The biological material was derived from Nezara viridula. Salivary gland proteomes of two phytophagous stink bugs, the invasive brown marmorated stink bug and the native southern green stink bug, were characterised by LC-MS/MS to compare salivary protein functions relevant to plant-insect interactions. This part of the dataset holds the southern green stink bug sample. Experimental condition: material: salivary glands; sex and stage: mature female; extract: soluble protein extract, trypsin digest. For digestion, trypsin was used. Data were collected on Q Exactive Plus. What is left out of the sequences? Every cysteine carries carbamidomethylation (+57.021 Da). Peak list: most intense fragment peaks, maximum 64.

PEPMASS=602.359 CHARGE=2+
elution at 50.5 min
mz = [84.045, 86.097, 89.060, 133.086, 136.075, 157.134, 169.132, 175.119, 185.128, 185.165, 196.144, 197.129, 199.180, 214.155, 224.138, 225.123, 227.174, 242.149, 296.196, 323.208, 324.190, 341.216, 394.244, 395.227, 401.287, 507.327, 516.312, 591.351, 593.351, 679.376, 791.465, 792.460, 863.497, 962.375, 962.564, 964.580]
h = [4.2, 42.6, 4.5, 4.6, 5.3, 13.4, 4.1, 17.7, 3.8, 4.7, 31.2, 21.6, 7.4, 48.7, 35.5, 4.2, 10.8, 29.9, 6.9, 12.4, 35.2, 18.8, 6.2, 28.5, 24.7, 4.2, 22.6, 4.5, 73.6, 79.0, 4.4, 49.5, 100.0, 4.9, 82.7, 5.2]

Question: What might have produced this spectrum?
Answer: QLVAIYDILR
Assignment confidence: 0.99

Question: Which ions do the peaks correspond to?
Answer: 84.045 immonium Q-NH3; 86.097 immonium L/I; 136.075 immonium Y; 157.134 int. AI-CO; 175.119 y1+; 185.128 int. AI; 199.180 int. IL-CO; 214.155 a2+; 224.138 b2-H2O+; 225.123 b2-NH3+; 227.174 int. IL; 242.149 b2+; 323.208 b3-H2O+; 324.190 b3-NH3+; 341.216 b3+; 394.244 b4-H2O+; 395.227 b4-NH3+; 401.287 y3+; 507.327 b5-H2O+; 516.312 y4+; 593.351 parent-H2O++; 679.376 y5+; 792.460 y6+; 863.497 y7+; 962.564 y8+